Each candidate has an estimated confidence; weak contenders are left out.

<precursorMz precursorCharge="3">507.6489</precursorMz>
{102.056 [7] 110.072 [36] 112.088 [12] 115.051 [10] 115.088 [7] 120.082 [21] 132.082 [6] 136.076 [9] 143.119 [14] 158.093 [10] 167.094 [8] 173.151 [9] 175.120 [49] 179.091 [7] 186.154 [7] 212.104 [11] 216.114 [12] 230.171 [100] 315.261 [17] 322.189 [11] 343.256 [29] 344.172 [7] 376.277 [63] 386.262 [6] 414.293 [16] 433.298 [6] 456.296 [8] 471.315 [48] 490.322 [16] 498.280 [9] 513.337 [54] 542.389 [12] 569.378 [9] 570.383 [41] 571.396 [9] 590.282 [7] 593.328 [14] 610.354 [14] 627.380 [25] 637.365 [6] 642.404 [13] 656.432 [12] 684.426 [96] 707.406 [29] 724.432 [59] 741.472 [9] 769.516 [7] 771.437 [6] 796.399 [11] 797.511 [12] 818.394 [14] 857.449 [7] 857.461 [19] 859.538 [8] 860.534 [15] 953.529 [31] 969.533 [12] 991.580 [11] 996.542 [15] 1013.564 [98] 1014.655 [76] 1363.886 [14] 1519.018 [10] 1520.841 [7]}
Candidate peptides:
1) (+229.16)-IAGVNIPNHK(+229.16), 99%
Molecular formula: C63[13C]8H119N17[15N]2O17 | Calculated monoisotopic mass: 1519.9240 Da | Precursor mass error: +0.5 ppm | Bond coverage: 9 of 9 | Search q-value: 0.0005 | Species: Cupriavidus necator
Assignments: cleaved tag (230.171), b5+ (684.426), y1+ (376.277), y4+ (724.432), y2+ (513.337), b3+ (471.315), b4+ (570.383), imm(H) (110.072), y4-NH3+ (707.406), b1+ (343.256), y3+ (627.380), a1+ (315.261), b2+ (414.293), y3-NH3+ (610.354), a4+ (542.389), a5+ (656.432), b6+ (797.511), b8-NH3+ (991.580), internal PN (212.104), a6+ (769.516)

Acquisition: In terms of species, the sample is from Cupriavidus necator H16. Conditions of this sample: strain: H16; material: cells. Proteolysis: trypsin. Recorded on Q Exactive. Multiply charged fragments may be listed at their singly charged m/z, since the data were charge-deconvoluted.